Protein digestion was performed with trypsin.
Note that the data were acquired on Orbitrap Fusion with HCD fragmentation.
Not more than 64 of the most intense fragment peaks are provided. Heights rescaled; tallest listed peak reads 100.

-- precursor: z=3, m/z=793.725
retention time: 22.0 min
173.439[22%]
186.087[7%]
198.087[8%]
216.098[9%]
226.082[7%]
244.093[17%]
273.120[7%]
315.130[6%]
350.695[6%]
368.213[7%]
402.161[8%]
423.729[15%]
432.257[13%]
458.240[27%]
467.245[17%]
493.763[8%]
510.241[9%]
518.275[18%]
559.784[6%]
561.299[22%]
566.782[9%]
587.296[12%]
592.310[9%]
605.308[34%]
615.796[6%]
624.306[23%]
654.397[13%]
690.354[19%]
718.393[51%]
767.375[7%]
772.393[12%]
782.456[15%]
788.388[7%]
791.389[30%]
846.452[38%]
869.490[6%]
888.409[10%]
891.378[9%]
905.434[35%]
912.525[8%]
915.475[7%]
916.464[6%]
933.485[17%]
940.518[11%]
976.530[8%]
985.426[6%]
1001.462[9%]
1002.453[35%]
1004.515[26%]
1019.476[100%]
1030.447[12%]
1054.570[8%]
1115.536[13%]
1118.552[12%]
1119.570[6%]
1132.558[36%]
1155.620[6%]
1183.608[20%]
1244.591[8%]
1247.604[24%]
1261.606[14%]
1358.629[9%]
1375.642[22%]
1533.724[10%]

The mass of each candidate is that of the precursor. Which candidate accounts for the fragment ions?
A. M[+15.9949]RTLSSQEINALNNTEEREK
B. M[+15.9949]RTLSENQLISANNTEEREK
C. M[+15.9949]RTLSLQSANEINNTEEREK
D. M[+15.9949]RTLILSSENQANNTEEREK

C
Match counts for b and y ions: 13 for A, 9 for B, 23 for C and 8 for D.

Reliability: near certain, 98%
What each peak is: internal-AN at 186.087; internal-QS-H2O at 198.087; internal-QS at 216.098; internal-NE-H2O at 226.082; internal-NE at 244.093; internal-SAN at 273.120; internal-ANE at 315.130; b6-H2O²⁺ at 350.695; internal-SANE at 402.161; b7²⁺ at 423.729; y3 at 432.257; b8-H2O²⁺ at 458.240; b8²⁺ at 467.245; b9-H2O²⁺ at 493.763; y8²⁺ at 510.241; b4 at 518.275; b10²⁺ at 559.784; y4 at 561.299; y9²⁺ at 566.782; b5-H2O at 587.296; b5 at 605.308; b11-NH3²⁺ at 615.796; b11²⁺ at 624.306; b6-CH4SO at 654.397; b6 at 718.393; precursor-CH4SO³⁺ at 772.393; b7-CH4SO at 782.456; y6 at 791.389; b7 at 846.452; y7-NH3 at 888.409; y7 at 905.434; b8-H2O at 915.475; b8-NH3 at 916.464; b8 at 933.485; b9-CH4SO at 940.518; a9 at 976.530; y8-H2O at 1001.462; y8-NH3 at 1002.453; b9 at 1004.515; y8 at 1019.476; b10-CH4SO at 1054.570; y9-NH3 at 1115.536; b10 at 1118.552; y9 at 1132.558; b11-CH4SO at 1183.608; b11 at 1247.604; y10 at 1261.606; y11-NH3 at 1358.629; y11 at 1375.642; y13 at 1533.724